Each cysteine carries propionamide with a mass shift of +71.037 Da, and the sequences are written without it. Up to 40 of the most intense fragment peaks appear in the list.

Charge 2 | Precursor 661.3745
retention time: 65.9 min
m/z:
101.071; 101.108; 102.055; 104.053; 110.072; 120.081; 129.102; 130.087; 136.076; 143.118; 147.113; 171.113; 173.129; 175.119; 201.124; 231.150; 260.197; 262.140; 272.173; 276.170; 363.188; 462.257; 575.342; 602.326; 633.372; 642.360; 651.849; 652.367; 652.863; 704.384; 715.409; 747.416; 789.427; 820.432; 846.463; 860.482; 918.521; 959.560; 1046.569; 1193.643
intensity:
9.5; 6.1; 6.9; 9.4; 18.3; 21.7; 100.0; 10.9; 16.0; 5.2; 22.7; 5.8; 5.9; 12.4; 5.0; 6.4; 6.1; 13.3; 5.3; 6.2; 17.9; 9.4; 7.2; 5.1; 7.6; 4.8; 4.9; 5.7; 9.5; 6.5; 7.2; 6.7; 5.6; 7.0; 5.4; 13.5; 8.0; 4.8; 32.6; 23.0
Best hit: KFGATLEIVTDK, almost certain, 99%
Modified residues: none; Intensity explained: 69%; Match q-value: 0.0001; Organism: Homo sapiens; Neutral mass: 1320.734 Da; Residues whose order the peaks leave open: G3-A4, T5-L6
Marked peaks:
* 147.113 = y1
* 262.140 = y2
* 363.188 = y3
* 462.257 = y4
* 575.342 = y5
* 704.384 = y6
* 918.521 = y8
* 1046.569 = y10
* 1193.643 = y11
* 276.170 = b2
* 860.482 = b8
* 959.560 = b9
* 129.102 = y1-H2O
* 130.087 = y1-NH3
* 101.108 = a1
* 652.367 = precursor-H2O²⁺
* 652.863 = precursor-NH3²⁺
* 173.129 = internal-VT-CO
* 201.124 = internal-VT
* 102.055 = Imm-E
* 120.081 = Imm-F

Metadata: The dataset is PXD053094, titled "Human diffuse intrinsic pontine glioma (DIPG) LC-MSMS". The sample material stems from Homo sapiens. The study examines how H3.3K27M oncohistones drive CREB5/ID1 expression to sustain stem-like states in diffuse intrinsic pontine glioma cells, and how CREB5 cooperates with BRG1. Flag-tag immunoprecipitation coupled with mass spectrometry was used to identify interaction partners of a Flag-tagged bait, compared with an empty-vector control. The digest was prepared with trypsin. Instrument: Q Exactive HF; fragmentation: HCD.